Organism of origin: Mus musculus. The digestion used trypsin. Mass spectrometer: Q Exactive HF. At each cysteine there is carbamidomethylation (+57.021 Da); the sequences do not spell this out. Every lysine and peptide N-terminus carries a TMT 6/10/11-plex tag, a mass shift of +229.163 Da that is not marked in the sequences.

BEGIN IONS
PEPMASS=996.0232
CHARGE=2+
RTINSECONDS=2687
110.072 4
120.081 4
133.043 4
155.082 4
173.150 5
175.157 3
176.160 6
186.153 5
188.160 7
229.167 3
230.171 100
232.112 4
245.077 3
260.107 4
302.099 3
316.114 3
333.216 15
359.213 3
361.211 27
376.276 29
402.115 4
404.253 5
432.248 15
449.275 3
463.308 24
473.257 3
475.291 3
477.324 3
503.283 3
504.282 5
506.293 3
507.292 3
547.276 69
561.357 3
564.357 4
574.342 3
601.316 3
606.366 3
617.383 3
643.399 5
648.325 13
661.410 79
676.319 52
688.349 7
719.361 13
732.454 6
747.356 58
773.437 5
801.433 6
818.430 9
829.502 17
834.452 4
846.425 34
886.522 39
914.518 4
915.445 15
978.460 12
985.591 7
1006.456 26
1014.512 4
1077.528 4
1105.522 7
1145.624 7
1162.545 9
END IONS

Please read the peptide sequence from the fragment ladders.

Given a precursor m/z of 996.0232 and a charge of 2+, the neutral mass equals 1990.032 Da.

Stepping through the y ions from the C-terminus, beginning from water plus a proton (19.018):
y1 376.276: +357.258 = K(+229.16)
y2 463.308: +87.032 = S
y3 564.357: +101.049 = T
y4 661.410: +97.053 = P
y5 732.454: +71.044 = A
y6 829.502: +97.048 = P
y7 886.522: +57.020 = G
y8 985.591: +99.069 = V
y9 1145.624: +160.033 = C(+57.02)
How far from the last y ion to MH+? 845.42 = unidentified residues

b ladder, starting at 1.007 for a proton, read from the N-terminus:
b1 361.211: +360.204 = M with the terminal +229.16
b2 432.248: +71.037 = A
b3 547.276: +115.028 = D
b4 676.319: +129.043 = E
b5 747.356: +71.037 = A
b6 846.425: +99.069 = V
b7 1006.456: +160.031 = C(+57.02)
b8 1105.522: +99.066 = V
b9 1162.545: +57.023 = G

The match is the peptide MADEAVCVGPAPTSK. Its calculated mass is 1990.027 Da.

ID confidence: 0.99
Explained peaks: 230.171: cleaved tag | 661.410: y4+ | 547.276: b3+ | 747.356: b5+ | 676.319: b4+ | 886.522: y7+ | 846.425: b6+ | 376.276: y1+ | 361.211: b1+ | 1006.456: b7+ | 463.308: y2+ | 829.502: y6+ | 432.248: b2+ | 333.216: a1+ | 648.325: a4+ | 719.361: a5+ | 978.460: a7+ | 1162.545: b9+ | 818.430: a6+ | 985.591: y8+ | 1105.522: b8+ | 1145.624: y9+ | 732.454: y5+ | 404.253: a2+ | 643.399: y4-H2O+ | 564.357: y3+ | 133.043: imm(C(cam)) | 260.107: int VC | 232.112: int VC-CO | 155.082: int GP | 1077.528: a8+ | 316.114: int ADE | 245.077: int DE